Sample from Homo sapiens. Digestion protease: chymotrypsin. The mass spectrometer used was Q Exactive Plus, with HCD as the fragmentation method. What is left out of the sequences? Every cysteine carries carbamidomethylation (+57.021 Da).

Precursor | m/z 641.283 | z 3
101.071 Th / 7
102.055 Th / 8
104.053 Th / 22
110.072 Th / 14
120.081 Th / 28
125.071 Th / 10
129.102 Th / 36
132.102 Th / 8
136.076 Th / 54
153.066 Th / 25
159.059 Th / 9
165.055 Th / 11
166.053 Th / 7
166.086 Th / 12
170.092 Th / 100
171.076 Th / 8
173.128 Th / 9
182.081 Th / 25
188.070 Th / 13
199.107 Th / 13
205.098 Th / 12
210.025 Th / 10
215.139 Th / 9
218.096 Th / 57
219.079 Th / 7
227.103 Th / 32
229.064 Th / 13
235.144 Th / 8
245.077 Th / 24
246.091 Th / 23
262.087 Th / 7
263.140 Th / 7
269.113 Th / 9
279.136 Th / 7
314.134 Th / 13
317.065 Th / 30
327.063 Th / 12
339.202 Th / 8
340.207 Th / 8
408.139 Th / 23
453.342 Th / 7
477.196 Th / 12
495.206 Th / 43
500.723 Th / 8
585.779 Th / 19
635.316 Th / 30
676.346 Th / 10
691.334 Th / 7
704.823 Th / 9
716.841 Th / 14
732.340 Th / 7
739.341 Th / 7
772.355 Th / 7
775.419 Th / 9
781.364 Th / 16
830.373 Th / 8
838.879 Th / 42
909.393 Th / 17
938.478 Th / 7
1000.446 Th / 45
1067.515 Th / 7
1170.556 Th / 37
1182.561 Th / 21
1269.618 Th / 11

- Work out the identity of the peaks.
  182.081 y1, 269.113 y2, 495.206 y4, 1000.446 y8, 500.723 y8 2+, 1170.556 y10, 585.779 y10 2+, 1269.618 y11, 635.316 y11 2+, 716.841 y12 2+, 781.364 y13 2+, 838.879 y14 2+, 246.091 b2, 477.196 y4-H2O, 772.355 y13-H2O 2+, 830.373 y14-NH3 2+, 229.064 b2-NH3, 218.096 a2, 199.107 internal-PE-CO, 227.103 internal-PE, 235.144 internal-YV-CO, 245.077 internal-DE, 263.140 internal-YV, 314.134 internal-PES, 408.139 internal-DEY, 732.340 internal-PRDHPE, 102.055 immonium E, 104.053 immonium M, 110.072 immonium H, 136.076 immonium Y

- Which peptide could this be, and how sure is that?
  1. NMDEYVGLPRDHPESY - almost certain, 99%